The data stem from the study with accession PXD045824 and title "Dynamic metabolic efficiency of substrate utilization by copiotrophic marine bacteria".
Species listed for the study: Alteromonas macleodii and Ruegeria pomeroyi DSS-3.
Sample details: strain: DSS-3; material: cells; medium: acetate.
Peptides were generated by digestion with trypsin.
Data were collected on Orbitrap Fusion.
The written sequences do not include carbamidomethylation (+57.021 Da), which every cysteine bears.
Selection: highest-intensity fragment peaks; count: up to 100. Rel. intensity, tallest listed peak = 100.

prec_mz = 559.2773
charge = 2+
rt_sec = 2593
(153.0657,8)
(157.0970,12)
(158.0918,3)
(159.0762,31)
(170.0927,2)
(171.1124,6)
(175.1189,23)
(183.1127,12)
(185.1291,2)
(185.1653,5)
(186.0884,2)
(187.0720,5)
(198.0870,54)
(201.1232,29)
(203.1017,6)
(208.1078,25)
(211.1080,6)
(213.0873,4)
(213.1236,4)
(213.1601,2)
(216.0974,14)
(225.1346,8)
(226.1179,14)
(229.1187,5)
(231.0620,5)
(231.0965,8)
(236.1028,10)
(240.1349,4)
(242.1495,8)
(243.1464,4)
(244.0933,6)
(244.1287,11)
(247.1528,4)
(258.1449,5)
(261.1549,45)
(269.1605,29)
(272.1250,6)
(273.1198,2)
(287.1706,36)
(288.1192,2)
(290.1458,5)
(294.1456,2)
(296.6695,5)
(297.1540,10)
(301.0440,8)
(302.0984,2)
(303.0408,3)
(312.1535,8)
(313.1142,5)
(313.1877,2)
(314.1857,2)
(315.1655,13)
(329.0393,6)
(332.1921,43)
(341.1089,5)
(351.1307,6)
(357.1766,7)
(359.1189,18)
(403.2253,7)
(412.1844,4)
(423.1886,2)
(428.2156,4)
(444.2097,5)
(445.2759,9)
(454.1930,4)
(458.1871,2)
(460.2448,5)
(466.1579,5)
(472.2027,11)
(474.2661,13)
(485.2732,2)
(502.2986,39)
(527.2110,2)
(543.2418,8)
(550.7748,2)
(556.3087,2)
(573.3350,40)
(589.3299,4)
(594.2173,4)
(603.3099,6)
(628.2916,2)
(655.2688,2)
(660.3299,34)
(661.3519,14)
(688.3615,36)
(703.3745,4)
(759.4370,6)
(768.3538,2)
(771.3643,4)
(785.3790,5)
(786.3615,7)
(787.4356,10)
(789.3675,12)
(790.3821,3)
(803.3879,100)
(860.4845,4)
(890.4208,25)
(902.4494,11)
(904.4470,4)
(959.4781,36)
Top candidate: GTGVDDAGLANK
Confidence: confident
Modifications: none
Calculated monoisotopic mass: 1116.5411 Da
Mass error: -1.0 ppm
Explained intensity: 58%
Backbone bonds with an ion: 9 of 11
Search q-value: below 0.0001
Organism: Ruegeria pomeroyi
Peaks accounted for:
m/z 157.0970: int(GV)
m/z 158.0918: int(AN-CO)
m/z 159.0762: b2
m/z 171.1124: int(GL)
m/z 185.1291: int(LA)
m/z 186.0884: int(AN)
m/z 187.0720: int(DA)
m/z 198.0870: b3-H2O
m/z 216.0974: b3
m/z 231.0620: int(DD)
m/z 240.1349: int(TGV-H2O)
m/z 242.1495: int(AGL)
m/z 243.1464: y2-H2O
m/z 244.0933: int(DAG)
m/z 244.1287: y2-NH3
m/z 258.1449: int(TGV)
m/z 261.1549: y2
m/z 272.1250: int(GVD)
m/z 287.1706: y6++
m/z 297.1540: b4-H2O
m/z 302.0984: int(DDA)
m/z 313.1877: int(AGLA)
m/z 315.1655: b4
m/z 332.1921: y3
m/z 357.1766: int(DAGL)
m/z 359.1189: int(DDAG)
m/z 412.1844: b5-H2O
m/z 445.2759: y4
m/z 485.2732: y5-NH3
m/z 502.2986: y5
m/z 527.2110: b6-H2O
m/z 556.3087: y6-NH3
m/z 573.3350: y6
m/z 655.2688: b8-H2O
m/z 688.3615: y7
m/z 768.3538: b9-H2O
m/z 785.3790: y8-H2O
m/z 786.3615: b9
m/z 803.3879: y8
m/z 902.4494: y9
m/z 959.4781: y10
Likely interfering peptide: EVTEGEAIDR (2+), giving y1 175.1189, b2 229.1187, y2 290.1458, y4 474.2661, y5 603.3099, y6 660.3299, y7 789.3675, y8 890.4208